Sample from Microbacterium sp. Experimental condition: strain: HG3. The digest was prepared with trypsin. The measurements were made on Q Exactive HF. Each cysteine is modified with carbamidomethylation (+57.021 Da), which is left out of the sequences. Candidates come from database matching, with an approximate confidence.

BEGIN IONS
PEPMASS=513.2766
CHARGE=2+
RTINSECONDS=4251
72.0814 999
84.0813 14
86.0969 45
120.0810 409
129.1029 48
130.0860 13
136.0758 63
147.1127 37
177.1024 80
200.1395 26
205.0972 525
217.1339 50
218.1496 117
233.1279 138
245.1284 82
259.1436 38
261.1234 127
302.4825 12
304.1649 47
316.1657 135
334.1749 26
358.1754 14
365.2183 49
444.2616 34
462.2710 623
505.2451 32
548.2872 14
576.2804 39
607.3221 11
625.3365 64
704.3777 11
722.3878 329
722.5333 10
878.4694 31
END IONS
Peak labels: 72.0814 (Imm-V), 84.0813 (Imm-K-NH3), 120.0810 (Imm-F), 129.1029 (y1-H2O), 130.0860 (y1-NH3), 136.0758 (Imm-Y), 147.1127 (y1), 177.1024 (a2), 200.1395 (y2-H2O), 205.0972 (b2), 217.1339 (int PF-CO), 218.1496 (y2), 233.1279 (int PY-CO), 245.1284 (int PF), 261.1234 (int PY), 304.1649 (b3), 316.1657 (int PFA), 358.1754 (int PYP), 365.2183 (y3), 444.2616 (y4-H2O), 462.2710 (y4), 505.2451 (int PYPF), 576.2804 (int PYPFA), 625.3365 (y5), 722.3878 (y6), 878.4694 (y8)
Call: FGVPYPFAK
Estimated confidence: very high
Modifications: none | Calculated mass: 1024.5382 Da | Error: +0.4 ppm | Share of listed intensity explained: 96% | Bond coverage: 8 of 8 | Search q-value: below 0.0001 | Neutral mass: 1024.539 Da | Order not fixed by the main ion series: none